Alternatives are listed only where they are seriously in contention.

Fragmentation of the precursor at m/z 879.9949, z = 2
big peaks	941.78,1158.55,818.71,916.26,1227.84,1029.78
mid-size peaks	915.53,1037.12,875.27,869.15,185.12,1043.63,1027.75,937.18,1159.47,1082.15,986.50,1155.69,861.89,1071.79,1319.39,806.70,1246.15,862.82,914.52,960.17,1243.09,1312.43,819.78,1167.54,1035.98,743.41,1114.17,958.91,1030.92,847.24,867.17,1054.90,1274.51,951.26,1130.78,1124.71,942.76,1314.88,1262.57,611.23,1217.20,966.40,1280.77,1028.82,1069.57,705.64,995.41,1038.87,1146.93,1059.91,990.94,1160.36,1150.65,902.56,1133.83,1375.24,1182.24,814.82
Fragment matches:
b2 185.12
y15-H2O 2+ 814.82
b7 818.71
b7 13C 819.78
b8 915.53
y9 941.78
y9 13C 942.76
y12 1314.88
Possible identities:
- IALFC[Carbamidomethyl]NVPVDAVISLK	90%
Modifications: carbamidomethylation on C5 | Formula: C81H135N19O22S | Calculated monoisotopic mass: 1757.9750 Da | Precursor error: +0.2 ppm | Share of listed intensity explained: 17% | Cleavages seen: 4 of 15 | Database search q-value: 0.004 | From protein: CTP synthase (pyrG, P57491) | Location: 224-239

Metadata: The sample material stems from Buchnera aphidicola str. APS (Acyrthosiphon pisum). The proteins were cleaved with trypsin. Mass spectrometer used: Orbitrap Fusion. MS2 resolution: low (0.5 m/z tolerance).